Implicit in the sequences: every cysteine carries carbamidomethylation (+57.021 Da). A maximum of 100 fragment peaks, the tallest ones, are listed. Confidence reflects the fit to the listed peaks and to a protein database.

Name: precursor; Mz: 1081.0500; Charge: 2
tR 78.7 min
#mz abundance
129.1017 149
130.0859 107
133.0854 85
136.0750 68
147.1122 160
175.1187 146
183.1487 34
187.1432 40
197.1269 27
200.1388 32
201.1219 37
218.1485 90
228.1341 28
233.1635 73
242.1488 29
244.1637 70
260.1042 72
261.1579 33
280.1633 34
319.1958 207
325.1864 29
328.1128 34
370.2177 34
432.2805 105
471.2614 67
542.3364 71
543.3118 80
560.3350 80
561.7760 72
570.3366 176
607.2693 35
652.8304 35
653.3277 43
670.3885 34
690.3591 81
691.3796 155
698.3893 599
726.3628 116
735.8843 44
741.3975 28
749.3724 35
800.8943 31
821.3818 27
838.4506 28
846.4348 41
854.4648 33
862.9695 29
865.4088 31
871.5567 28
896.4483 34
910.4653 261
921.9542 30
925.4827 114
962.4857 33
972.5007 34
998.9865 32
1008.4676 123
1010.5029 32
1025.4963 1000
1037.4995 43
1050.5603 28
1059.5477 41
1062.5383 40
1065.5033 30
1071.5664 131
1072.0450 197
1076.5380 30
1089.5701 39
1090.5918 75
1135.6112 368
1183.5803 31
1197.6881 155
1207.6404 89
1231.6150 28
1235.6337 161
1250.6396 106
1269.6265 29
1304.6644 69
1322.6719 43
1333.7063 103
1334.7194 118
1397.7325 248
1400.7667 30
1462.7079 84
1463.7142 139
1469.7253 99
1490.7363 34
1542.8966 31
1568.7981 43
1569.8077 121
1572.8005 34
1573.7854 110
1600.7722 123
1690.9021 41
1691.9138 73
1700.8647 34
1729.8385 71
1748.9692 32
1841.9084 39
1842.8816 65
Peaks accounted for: 129.1017 y1-18, 130.0859 y1-17, 147.1122 y1, 200.1388 y2-18, 201.1219 y2-17, 218.1485 y2, 228.1341 int VQ, 242.1488 int QL, 260.1042 int MQ, 319.1958 y3, 325.1864 int VQP, 328.1128 int PDD, 370.2177 b3, 432.2805 y4, 471.2614 b4, 542.3364 y5-18, 543.3118 y5-17, 560.3350 y5, 561.7760 b10^2, 570.3366 b5, 652.8304 b12-18^2, 653.3277 b12-17^2, 691.3796 y6, 698.3893 b6, 726.3628 b13-18^2, 800.8943 b14^2, 838.4506 y7, 910.4653 b8, 925.4827 y8, 998.9865 b18-17^2, 1008.4676 b9-17, 1025.4963 b9, 1071.5664 parent-18^2, 1072.0450 parent-17^2, 1135.6112 y10, 1207.6404 a11, 1235.6337 b11, 1250.6396 y11, 1304.6644 b12-18, 1322.6719 b12, 1462.7079 y13, 1463.7142 y13 isotope, 1469.7253 b13, 1600.7722 b14, 1841.9084 b16
First choice: RNVTVQPDDPISFMQLTAK selected as M+1
Confidence: 0.90
PTMs: none
Molecular formula: C94H154N26O30S
Monoisotopic mass: 2159.1045 Da
Matched intensity: 66%
Cleavages seen: 15 of 18
Protein match: Coatomer subunit beta (COPB1, P53618)
Residues: 661-679

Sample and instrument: Species sampled: Homo sapiens. Sample conditions: run type: fraction series; strain: HEK293; material: cells; dose: 1 mg peptide; fraction: 03. Proteins were proteolysed with trypsin. Note that fragmentation was by HCD.